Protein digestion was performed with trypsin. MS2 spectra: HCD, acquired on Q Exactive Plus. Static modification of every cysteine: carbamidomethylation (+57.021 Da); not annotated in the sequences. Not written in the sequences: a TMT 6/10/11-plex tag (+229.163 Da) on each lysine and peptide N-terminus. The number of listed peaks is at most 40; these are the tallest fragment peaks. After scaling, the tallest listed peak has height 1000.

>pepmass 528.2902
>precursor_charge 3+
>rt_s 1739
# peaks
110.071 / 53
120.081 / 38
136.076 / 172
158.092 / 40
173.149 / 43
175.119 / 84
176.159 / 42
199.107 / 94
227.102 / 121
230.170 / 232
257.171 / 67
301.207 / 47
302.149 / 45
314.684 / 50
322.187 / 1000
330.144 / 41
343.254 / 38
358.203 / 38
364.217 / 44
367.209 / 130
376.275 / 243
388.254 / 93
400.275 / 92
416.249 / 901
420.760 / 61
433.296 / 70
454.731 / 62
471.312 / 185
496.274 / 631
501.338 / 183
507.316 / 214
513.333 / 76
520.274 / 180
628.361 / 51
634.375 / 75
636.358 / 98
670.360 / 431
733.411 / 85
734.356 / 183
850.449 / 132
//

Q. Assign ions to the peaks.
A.
376.275,y1
507.316,y2
636.358,y3
733.411,y4
367.209,y4(2+)
301.207,b1
400.275,b2
471.312,b3
634.375,b4
850.449,b6
358.203,y4-H2O(2+)
136.076,immonium Y
230.170,tag ion

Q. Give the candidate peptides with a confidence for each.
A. AVAYTDPEMK (confident)

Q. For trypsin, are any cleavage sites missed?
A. Missed sites: 0.

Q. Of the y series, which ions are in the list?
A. y1, y2, y3 and y4.

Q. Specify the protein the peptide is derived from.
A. N-acetyltransferase domain-containing protein (E8L03_00510, A0ABX6NA78), residues 7 to 16; it is shared, with other genes numbering 1.

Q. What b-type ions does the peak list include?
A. b1, b2, b3, b4 and b6.